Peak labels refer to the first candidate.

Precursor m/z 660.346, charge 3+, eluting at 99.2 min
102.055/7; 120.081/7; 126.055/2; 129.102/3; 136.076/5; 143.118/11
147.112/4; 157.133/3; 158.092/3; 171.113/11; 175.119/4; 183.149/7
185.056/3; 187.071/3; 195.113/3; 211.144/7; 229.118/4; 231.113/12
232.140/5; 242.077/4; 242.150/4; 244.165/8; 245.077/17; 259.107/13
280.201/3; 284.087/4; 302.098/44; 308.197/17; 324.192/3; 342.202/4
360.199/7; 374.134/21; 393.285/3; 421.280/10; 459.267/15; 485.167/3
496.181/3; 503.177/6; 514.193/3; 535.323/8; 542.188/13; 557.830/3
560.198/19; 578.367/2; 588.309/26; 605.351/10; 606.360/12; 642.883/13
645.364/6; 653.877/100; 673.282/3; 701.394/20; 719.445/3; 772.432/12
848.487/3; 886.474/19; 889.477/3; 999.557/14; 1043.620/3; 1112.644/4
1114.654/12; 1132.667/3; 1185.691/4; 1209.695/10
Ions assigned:
- 102.055: imm. E
- 120.081: imm. F
- 143.118: internal GL-CO
- 158.092: y1-NH3
- 171.113: internal GL
- 175.119: y1
- 183.149: internal LP-CO
- 187.071: internal EG
- 195.113: internal PP
- 211.144: internal LP
- 229.118: internal EV
- 231.113: a2
- 232.140: y2
- 245.077: internal DE
- 259.107: b2
- 284.087: internal DEG-H2O
- 302.098: internal DEG
- 308.197: internal LPP
- 324.192: internal LEV-H2O
- 342.202: internal LEV
- 360.199: y3
- 374.134: b3
- 421.280: internal LPPI
- 459.267: y4
- 485.167: b4-H2O
- 503.177: b4
- 535.323: internal PPILN
- 542.188: b5-H2O
- 560.198: b5
- 588.309: y5
- 605.351: y11(2+)
- 606.360: internal PPILNA
- 645.364: y12-NH3(2+)
- 653.877: y12(2+)
- 673.282: b6
- 701.394: y6
- 772.432: y7
- 886.474: y8
- 999.557: y9
- 1112.644: y10
- 1209.695: y11
Possible peptides:
1) [-17.0265]-QFDEGLPPILNALEVQGR	0.99
Molecular formula: C89H139N23O28
Monoisotopic mass: 1978.0160 Da
Precursor neutral mass: 1978.016 Da
Order not fixed by the main ion series: Q1-F2

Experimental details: Sample source (organism): Homo sapiens. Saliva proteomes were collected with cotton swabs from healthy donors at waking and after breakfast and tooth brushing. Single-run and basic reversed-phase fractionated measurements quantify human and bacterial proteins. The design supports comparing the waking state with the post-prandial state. Experimental condition: material: saliva; clinical group: healthy; fraction: 8. Frag. method: HCD.